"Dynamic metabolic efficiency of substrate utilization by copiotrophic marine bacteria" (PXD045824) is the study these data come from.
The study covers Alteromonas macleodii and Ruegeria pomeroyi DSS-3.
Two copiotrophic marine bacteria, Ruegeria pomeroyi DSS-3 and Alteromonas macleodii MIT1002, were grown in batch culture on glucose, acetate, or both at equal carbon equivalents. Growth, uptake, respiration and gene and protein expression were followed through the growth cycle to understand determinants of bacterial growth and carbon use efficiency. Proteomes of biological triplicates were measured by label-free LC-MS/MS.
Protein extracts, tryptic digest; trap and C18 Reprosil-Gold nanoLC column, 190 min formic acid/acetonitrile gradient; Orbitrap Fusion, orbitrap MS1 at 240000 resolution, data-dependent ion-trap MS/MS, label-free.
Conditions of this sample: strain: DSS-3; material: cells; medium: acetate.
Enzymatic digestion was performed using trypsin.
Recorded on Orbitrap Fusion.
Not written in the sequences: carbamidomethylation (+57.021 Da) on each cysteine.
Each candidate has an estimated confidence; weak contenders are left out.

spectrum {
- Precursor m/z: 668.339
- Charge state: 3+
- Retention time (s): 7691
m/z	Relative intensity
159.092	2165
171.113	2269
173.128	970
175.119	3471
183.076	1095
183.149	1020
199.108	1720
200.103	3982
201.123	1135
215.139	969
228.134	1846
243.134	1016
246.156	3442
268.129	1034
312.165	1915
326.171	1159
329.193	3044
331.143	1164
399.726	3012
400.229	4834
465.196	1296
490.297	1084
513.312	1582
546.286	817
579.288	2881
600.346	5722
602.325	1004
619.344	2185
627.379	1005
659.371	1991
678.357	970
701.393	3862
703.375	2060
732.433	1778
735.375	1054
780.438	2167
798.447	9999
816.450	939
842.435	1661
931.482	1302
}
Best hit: AQMFWLEEGLPTSLAPGR
Assignment confidence: firm
Calculated monoisotopic mass: 2001.9982 Da
Explained intensity: 66%
Cleavages seen: 9 of 17
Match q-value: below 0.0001
Source protein: Gamma-glutamyltranspeptidase, putative (SPO0866, Q5LV36)
Location: 445-462
Observed mass: 2001.995 Da
Stretches of unproven order: A1-Q2, F4-L10, P16-G17
Fragment ions: 159.092 is immonium W, 171.113 is int GL, 173.128 is int SL-CO, 175.119 is y1, 183.076 is b2-NH3, 199.108 is int PT, 200.103 is b2, 201.123 is int SL, 215.139 is int LE-CO, 243.134 is int LE, 312.165 is y3-NH3, 329.193 is y3, 331.143 is b3, 399.726 is y8^2+, 400.229 is y4, 465.196 is int MFW, 513.312 is y5, 600.346 is y6, 701.393 is y7, 780.438 is y8-H2O, 798.447 is y8